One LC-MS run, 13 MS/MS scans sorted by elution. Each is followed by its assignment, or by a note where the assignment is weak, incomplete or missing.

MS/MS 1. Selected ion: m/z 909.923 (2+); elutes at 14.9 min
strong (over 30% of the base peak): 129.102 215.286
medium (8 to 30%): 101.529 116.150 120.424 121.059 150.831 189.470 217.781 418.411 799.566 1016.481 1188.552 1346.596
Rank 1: SKGEAGTGDVSNATTHMR
Confidence: 0.60
Alternative assignments: -
Identified fragments: 1016.481 y_9, 1188.552 y_11, 1346.596 y_13

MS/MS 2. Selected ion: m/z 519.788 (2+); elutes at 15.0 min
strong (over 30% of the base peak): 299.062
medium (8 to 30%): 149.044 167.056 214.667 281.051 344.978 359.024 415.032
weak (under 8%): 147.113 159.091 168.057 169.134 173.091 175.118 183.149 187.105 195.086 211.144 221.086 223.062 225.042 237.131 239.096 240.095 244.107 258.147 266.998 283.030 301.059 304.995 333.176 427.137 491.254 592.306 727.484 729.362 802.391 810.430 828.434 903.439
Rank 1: LPVHTASGTR
Confidence: 0.90
Alternative assignments: -
Identified fragments: 175.118 y_1, 183.149 a_2, 211.144 b_2, 237.131 y_5-H2O^2+, 491.254 y_5, 592.306 y_6, 729.362 y_7, 810.430 y_8-H2O, 828.434 y_8

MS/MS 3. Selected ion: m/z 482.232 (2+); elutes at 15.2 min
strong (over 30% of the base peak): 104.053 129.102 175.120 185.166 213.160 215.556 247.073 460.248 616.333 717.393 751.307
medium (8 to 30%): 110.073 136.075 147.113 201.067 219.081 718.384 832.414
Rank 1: MDTGVTSPR
Confidence: 0.99
Alternative assignments: -
Identified fragments: 104.053 imm. M, 175.120 y_1, 219.081 a_2, 247.073 b_2, 460.248 y_4, 616.333 y_6, 717.393 y_7, 832.414 y_8

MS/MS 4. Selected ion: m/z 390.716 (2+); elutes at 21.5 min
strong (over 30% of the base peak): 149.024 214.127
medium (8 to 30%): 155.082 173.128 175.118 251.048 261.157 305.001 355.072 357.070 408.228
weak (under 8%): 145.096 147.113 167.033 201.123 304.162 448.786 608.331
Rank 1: ATTVFGGK
Confidence: 0.99
Alternative assignments: -
Identified fragments: 145.096 a_2, 147.113 y_1, 155.082 b_2-H2O, 261.157 y_3, 408.228 y_4, 608.331 y_6

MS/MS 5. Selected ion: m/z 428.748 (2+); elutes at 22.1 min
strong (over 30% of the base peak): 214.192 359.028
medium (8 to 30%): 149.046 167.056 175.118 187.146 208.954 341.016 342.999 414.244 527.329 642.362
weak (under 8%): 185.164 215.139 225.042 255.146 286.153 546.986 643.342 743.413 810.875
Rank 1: ITDLAAPR
Confidence: 0.99
Alternative assignments: -
Identified fragments: 175.118 y_1, 187.146 a_2, 215.139 b_2, 255.146 y_2-NH3, 414.244 y_4, 527.329 y_5, 642.362 y_6, 743.413 y_7

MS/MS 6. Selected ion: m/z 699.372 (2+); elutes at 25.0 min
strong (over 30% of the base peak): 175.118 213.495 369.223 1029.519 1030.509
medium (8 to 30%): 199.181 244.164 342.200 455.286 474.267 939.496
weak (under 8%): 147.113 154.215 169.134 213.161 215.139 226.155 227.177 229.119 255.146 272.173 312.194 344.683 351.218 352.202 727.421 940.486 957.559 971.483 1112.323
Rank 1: VREELTSVDPPR
Confidence: 0.90
Alternative assignments: -
Identified fragments: 175.118 y_1, 215.139 internal-LT, 255.146 y_2-NH3, 272.173 y_2, 352.202 y_3-NH3, 369.223 y_3, 1029.519 b_9

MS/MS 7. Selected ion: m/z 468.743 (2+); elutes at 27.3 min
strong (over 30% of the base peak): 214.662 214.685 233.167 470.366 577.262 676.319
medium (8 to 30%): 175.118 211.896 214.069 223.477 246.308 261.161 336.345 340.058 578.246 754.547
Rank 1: LFVSDEAR
Confidence: 0.90
Alternative assignments: -
Identified fragments: 175.118 y_1, 233.167 a_2, 261.161 b_2, 577.262 y_5, 676.319 y_6

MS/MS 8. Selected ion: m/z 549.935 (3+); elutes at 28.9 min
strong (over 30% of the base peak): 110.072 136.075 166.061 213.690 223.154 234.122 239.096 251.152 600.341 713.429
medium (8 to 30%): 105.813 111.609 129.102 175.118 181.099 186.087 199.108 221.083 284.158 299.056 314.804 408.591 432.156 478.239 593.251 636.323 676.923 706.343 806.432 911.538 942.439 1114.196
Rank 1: LHPDDQHVIDAMTR
Confidence: 0.90
Alternative assignments: -
Identified fragments: 110.072 imm. H, 175.118 y_1, 223.154 a_2, 251.152 b_2, 478.239 y_4, 706.343 y_6, 942.439 b_8

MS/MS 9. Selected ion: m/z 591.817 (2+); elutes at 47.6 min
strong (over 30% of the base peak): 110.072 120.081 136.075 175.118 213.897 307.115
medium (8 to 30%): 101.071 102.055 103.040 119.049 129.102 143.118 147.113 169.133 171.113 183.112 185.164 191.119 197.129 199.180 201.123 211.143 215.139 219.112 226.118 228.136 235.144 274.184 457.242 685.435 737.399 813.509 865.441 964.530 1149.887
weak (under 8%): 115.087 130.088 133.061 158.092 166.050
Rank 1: FAVGAFTNLSR
Confidence: 0.90
Alternative assignments: -
Identified fragments: 120.081 imm. F, 158.092 y_1-NH3, 175.118 y_1, 191.119 a_2, 219.112 b_2, 228.136 internal-AVG, 737.399 y_6, 865.441 y_8, 964.530 y_9

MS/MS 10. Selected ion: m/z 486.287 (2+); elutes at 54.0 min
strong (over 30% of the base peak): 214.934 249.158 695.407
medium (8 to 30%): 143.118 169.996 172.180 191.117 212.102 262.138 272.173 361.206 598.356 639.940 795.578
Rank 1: YIPNLVPR
Confidence: 0.90
Alternative assignments: -
Identified fragments: 249.158 a_2, 272.173 y_2, 598.356 y_5, 695.407 y_6

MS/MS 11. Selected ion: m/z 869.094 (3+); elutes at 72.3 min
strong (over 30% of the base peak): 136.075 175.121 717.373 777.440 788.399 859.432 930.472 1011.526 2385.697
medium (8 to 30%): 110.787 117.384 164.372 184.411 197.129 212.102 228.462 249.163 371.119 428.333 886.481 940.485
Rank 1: ELNGHLLYALGDSEYAAAGGWLER
Confidence: 0.90
Alternative assignments: -
Identified fragments: 136.075 imm. Y, 175.121 y_1, 717.373 y_6, 777.440 b_7, 788.399 y_7, 859.432 y_8, 930.472 y_9, 940.485 b_8, 1011.526 b_9

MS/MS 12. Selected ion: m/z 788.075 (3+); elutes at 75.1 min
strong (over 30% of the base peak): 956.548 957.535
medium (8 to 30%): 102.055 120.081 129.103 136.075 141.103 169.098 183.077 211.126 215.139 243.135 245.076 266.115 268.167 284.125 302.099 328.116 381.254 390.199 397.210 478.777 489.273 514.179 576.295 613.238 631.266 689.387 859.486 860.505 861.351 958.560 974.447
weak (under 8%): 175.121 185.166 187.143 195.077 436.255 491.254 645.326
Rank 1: ETDEGVFTLEATLPAVISVNEK
Confidence: 0.90
Alternative assignments: -
Identified fragments: 102.055 a_1, 120.081 imm. F, 129.103 y_1-H2O, 141.103 internal-PA-CO, 169.098 internal-PA, 187.143 internal-TL-CO, 215.139 internal-TL, 243.135 internal-LE, 268.167 internal-PAV, 302.099 internal-DEG, 328.116 b_3-H2O, 381.254 internal-LPAV, 390.199 y_3, 478.777 y_9^2+, 489.273 y_4, 491.254 internal-FTLE, 514.179 b_5-H2O, 576.295 y_5, 613.238 b_6-H2O, 631.266 b_6, 689.387 y_6, 859.486 y_8, 861.351 b_8-H2O, 956.548 y_9, 974.447 b_9-H2O

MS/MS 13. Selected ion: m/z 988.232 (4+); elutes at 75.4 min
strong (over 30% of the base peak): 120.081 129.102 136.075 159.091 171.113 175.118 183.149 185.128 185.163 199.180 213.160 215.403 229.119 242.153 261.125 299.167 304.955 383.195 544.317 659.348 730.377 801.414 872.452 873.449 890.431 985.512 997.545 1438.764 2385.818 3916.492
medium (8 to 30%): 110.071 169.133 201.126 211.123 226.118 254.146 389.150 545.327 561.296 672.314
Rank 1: EC[+57.0215]VLGSELSPYTPAFDLQQAC[+57.0215]GTGLQAAIAAADGIAAGR
Confidence: 0.60
Alternative assignments: -
Identified fragments: 120.081 imm. F, 136.075 imm. Y, 175.118 y_1, 389.150 b_3, 544.317 y_6, 659.348 y_7, 730.377 y_8, 801.414 y_9, 872.452 y_10, 873.449 y_10 isotope

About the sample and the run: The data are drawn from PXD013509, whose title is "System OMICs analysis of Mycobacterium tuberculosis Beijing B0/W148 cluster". The sample analysed here came from Mycobacterium tuberculosis. Conditions of this sample: material: cells; medium: Middlebrook 7H9 with OADC; extract: whole-cell lysate, in-gel trypsin digest. Digestion enzyme: trypsin. Data acquired on Q Exactive.